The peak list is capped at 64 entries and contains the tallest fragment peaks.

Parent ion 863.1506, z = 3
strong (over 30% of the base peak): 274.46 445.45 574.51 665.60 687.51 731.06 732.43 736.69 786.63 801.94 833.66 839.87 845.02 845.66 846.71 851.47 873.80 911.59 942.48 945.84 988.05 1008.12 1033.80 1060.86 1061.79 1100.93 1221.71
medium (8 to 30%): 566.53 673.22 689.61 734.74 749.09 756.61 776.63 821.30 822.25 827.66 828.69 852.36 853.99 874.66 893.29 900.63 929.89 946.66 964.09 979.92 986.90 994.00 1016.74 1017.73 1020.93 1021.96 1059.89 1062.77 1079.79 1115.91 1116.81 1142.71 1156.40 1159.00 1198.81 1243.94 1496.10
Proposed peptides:
- IFGLSDVAAAAVQTSGILSVLEGQLK: very strong
Calculated monoisotopic mass: 2586.4269 Da
Cleavages seen: 12 of 25
Precursor neutral mass: 2586.430 Da
Interpreted peaks:
| m/z | ion |
|---|---|
| 574.51 | y5 |
| 687.51 | y6 |
| 873.80 | y8 |
| 786.63 | y7 |
| 445.45 | y4 |
| 732.43 | b7 |
| 1100.93 | b23^2+ |
| 1115.91 | b12 |
| 822.25 | y16^2+ |
| 673.22 | y13^2+ or b14^2+ |
| 893.29 | y18^2+ |
| 1016.74 | b11 |
| 1243.94 | y12 |
| 1116.81 | b12 isotope |

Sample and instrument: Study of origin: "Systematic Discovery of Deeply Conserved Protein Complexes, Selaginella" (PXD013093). Sample source (organism): Selaginella moellendorffii. Recorded for this sample: run type: fraction series; material: green tissue; extract: native protein extract, size exclusion chromatography; fraction: SEC fraction 20. Digestion: trypsin. The mass spectrometer was Orbitrap Fusion Lumos. Expect fragment mass errors of up to 0.5 m/z.